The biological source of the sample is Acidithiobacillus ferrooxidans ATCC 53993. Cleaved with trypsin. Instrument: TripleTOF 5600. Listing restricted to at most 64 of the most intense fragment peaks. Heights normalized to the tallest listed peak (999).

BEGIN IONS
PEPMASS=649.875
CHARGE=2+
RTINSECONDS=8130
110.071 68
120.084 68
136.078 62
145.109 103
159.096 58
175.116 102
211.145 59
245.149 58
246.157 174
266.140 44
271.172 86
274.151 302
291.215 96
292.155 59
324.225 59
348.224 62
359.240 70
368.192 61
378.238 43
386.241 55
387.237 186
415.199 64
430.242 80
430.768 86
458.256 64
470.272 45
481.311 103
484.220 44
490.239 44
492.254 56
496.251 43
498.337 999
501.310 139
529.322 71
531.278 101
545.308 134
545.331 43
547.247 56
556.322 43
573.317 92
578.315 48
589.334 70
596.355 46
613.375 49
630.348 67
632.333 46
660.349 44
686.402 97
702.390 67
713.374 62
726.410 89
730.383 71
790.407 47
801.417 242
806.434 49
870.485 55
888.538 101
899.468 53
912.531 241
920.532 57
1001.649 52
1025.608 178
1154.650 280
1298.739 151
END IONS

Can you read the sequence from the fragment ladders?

A precursor at m/z 649.875 with charge 2+ means a neutral mass of 1297.735 Da.

y ions: C-terminus first, starting mass water plus a proton (19.018):
y1 175.116: +156.098 = R
y ion 498.337: +323.221 = residues left unassigned
y ion 613.375: +115.038 = D
y ion 912.531: +299.156 = a gap (could be L/I + W, in either order)
y ion 1025.608: +113.077 = L/I
Between the last y ion and the whole peptide (MH+): 273.13 = E with the terminal +144.10

b series read N-terminus first; origin at a proton (1.007):
b1 274.151: +273.144 = E with the terminal +144.10
b2 387.237: +113.086 = L/I
b3 573.317: +186.080 = W
b4 686.402: +113.085 = L/I
b5 801.417: +115.015 = D

These steps get as far as (itraq4)-ELWLD[323.221]R, leaving the gaps open. I and L are not distinguished.

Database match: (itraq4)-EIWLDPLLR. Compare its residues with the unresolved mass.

PLL weighs 323.221, for the gap of 323.221.
The peptide's calculated mass is 1297.752 Da.

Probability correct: 0.99
Peak assignments: {"y4": 498.337, "b1": 274.151, "b5": 801.417, "y7": 912.531, "b2": 387.237, "y8": 1025.608, "a1": 246.157, "y4-NH3": 481.311, "tag ion": 145.109, "y1": 175.116, "b4": 686.402, "b3": 573.317, "y2-NH3": 271.172, "a2": 359.240, "internal WLD": 415.199, "internal PL": 211.145, "internal PLL": 324.225, "y5": 613.375, "a3": 545.331}